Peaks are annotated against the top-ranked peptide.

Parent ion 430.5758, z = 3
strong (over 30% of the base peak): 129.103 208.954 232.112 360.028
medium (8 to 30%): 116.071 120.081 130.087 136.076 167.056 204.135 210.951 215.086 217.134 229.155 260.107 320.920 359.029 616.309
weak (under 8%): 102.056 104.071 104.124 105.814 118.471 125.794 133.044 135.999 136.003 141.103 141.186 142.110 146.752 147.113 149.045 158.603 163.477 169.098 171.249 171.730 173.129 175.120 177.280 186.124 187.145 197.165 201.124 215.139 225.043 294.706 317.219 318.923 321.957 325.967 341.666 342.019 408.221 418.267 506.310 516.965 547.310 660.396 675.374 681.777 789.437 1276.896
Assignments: {"y1 +K": 147.113, "y2 +G": 204.135, "y3 +L": 317.219, "y4 +T": 418.267, "y5 +E": 547.310, "y6 +L": 660.396, "y7 +E": 789.437, "b2 +C(cam)V": 260.107, "y1-H2O": 129.103, "y1-NH3": 130.087, "y2-H2O": 186.124, "y4-NH3^2": 201.124, "a1": 133.044, "a2": 232.112, "immonium E": 102.056}
Call: C(cam)VLKELETLGK
Conf.: 99%
Next best: none
Modifications: carbamidomethylation on C1
Formula: C56H100N14O18S
Error: -0.4 ppm
Intensity explained: 26%
Backbone bonds with an ion: 8 of 10
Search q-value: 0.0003
Protein: rRNA-processing protein UTP23 homolog (Utp23, Q9CX11)
Location: 64-74
Species: Mus musculus
Measured neutral mass: 1288.706 Da

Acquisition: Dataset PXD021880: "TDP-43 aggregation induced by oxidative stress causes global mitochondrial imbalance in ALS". Derived from Mus musculus. The protease here was trypsin. Measurements were performed with Q Exactive HF as the instrument. Peaks come from MaxQuant's processed lists, in which most multiply charged fragments are given as 1+.